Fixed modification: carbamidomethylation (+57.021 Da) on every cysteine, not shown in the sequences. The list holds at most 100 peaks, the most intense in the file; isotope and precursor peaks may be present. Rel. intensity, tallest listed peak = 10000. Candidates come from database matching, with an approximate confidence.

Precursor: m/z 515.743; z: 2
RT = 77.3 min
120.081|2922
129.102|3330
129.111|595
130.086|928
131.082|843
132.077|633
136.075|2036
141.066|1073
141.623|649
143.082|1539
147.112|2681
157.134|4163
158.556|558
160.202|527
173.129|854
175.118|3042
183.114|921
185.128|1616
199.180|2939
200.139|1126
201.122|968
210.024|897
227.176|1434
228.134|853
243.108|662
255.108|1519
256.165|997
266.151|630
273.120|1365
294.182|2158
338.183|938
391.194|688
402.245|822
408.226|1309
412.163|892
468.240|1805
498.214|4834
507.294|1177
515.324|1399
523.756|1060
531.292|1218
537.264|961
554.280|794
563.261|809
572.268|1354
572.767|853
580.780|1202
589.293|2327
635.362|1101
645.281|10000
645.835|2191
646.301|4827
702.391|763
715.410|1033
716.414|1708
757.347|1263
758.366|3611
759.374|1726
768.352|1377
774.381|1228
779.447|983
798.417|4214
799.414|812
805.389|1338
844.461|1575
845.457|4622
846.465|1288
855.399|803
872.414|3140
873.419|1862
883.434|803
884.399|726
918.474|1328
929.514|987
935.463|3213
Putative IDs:
- GTNLFCYR	99%
Modified residues: only the fixed ones
Calculated monoisotopic mass: 1029.4702 Da
Intensity explained: 31%
Residues whose order the peaks leave open: G1-T2
Matched peaks: 120.081 (F immonium) | 131.082 (a2) | 136.075 (Y immonium) | 141.066 (b2-H2O) | 175.118 (y1) | 255.108 (b3-H2O) | 273.120 (b3) | 338.183 (y2) | 498.214 (y3) | 645.281 (y4) | 758.366 (y5) | 759.374 (y5 M+1) | 872.414 (y6) | 873.419 (y6 M+1)
Likely also present: AALLNQHYQVNFK, charge 3, m/z 515.94; its peaks: 143.082 (b2) | 147.112 (y1) | 256.165 (b3) | 294.182 (y2) | 408.226 (y3) | 507.294 (y4) | 798.417 (y6)

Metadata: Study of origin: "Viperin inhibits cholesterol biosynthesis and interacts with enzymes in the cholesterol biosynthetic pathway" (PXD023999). The sample under study is from Homo sapiens. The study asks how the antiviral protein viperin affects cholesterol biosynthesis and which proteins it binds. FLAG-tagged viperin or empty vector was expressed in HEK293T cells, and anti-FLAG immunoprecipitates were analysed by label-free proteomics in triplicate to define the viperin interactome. Experimental condition: strain: HEK293T; material: cells; genotype: 3x-FLAG empty vector; treatment: anti-FLAG pull-down; extract: anti-FLAG immunoprecipitation. Peptides were generated by digestion with trypsin. Which instrument and fragmentation? Orbitrap Fusion and HCD.